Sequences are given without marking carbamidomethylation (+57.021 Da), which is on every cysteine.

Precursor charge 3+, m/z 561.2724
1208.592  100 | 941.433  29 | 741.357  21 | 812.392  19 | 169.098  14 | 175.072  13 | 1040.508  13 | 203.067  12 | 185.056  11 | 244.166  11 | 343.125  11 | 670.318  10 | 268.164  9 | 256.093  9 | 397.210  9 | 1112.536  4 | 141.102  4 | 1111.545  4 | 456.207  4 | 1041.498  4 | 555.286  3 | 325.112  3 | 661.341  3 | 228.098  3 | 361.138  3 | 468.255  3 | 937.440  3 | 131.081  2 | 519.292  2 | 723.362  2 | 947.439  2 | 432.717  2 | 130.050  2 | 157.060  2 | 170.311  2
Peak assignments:
mz,ion
141.102,internal PA-28
169.098,internal PA
175.072,a2
185.056,b2-18
203.067,b2
244.166,y2
256.093,b3-18
268.164,internal PAV
343.125,b4-18
361.138,b4
397.210,internal PAVE
456.207,b5-18
468.255,y4
555.286,y5
661.341,y13(2+)
670.318,y6
723.362,b8-18
741.357,y7
812.392,y8
941.433,y9
1040.508,y10
1111.545,y11
1208.592,y12
Ranking:
* DSASIPAVEAADSSHPK (confident, 99%)
Modified residues: none; Molecular formula: C70H112N20O28; Calculated mass: 1680.7955 Da; Share of listed intensity explained: 91%; Bonds covered: 12 of 16; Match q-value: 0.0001; Protein match: Zinc transporter ZIP1-like (LOC113498470, A0A7E5W109); Residues: 147-163; Species: Trichoplusia ni; Stretches of unproven order: D1-S2, A3-S4, S14-H15, P16-K17

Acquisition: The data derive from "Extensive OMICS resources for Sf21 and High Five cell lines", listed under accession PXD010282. Organisms in this study: Spodoptera frugiperda and Trichoplusia ni. Sample conditions: strain: High Five; material: cells; extract: tryptic peptides, high pH reversed-phase prefractionated; method: MaxQuant Andromeda peak list, HCD FTMS. Proteins were proteolysed with trypsin. Peaks come from MaxQuant's processed lists, in which most multiply charged fragments are given as 1+.